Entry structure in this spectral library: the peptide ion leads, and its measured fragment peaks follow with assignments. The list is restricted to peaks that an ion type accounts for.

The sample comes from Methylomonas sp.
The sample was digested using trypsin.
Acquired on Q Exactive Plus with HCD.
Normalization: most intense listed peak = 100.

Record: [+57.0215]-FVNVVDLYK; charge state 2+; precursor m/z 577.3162
mz 120.081 abund 7 [F immonium]
mz 129.103 abund 5 [y1-H2O]
mz 130.087 abund 4 [y1-NH3]
mz 136.076 abund 7 [Y immonium]
mz 147.113 abund 8 [y1]
mz 177.102 abund 100 [a1]
mz 186.124 abund 10 [internal VN-CO]
mz 214.119 abund 16 [internal VN]
mz 276.171 abund 41 [a2]
mz 304.166 abund 4 [b2]
mz 310.177 abund 10 [y2]
mz 313.187 abund 7 [internal VNV]
mz 314.169 abund 3 [internal VVD]
mz 328.187 abund 4 [internal VDL]
mz 418.209 abund 4 [b3]
mz 423.260 abund 8 [y3]
mz 428.214 abund 11 [internal NVVD]
mz 538.288 abund 8 [y4]
mz 637.356 abund 7 [y5]
mz 736.425 abund 3 [y6]
mz 833.443 abund 3 [y7-NH3]
mz 850.468 abund 12 [y7]
mz 949.539 abund 2 [y8]
Certainty: 0.85